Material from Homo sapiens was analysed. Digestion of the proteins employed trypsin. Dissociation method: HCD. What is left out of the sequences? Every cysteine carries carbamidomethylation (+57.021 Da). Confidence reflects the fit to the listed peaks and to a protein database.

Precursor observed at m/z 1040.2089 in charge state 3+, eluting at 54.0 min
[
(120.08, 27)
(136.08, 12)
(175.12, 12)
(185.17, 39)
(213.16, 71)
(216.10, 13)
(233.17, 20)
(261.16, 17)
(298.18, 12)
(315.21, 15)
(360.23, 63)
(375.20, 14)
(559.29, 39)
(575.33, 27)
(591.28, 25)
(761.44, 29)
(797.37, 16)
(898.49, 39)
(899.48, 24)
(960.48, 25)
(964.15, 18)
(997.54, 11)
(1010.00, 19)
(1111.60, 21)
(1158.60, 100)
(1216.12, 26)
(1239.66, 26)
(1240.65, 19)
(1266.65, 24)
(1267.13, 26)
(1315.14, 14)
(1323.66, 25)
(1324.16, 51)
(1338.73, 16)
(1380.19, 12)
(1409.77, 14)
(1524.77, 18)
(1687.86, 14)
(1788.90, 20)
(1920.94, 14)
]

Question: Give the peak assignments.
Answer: 175.12 y1; 575.33 y4; 761.44 y6; 898.49 y7; 1111.60 y9; 1239.66 y10; 1338.73 y11; 1409.77 y12; 1524.77 y13; 1687.86 y14; 1788.90 y15; 960.48 y16 2+; 1010.00 y17 2+; 1158.60 y20 2+; 1216.12 y21 2+; 1266.65 y22 2+; 1323.66 y23 2+; 1380.19 y24 2+; 213.16 b2; 360.23 b3; 1315.14 y23-NH3 2+; 185.17 a2; 216.10 internal NT; 233.17 internal FL-CO; 261.16 internal FL; 298.18 internal PSI; 375.20 internal FLN; 120.08 imm. F; 136.08 imm. Y; 1324.16 y23 2+ iso1

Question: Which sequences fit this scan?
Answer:
  IVFLNTDPSIVMTYDAVQNVHSVWTLR 99%

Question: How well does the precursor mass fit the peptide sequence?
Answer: The mass error is +2.9 ppm, as the calculated m/z is 1040.2059.

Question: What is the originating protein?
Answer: Anaphase-promoting complex subunit 1 (ANAPC1, Q9H1A4), residues 246 to 272.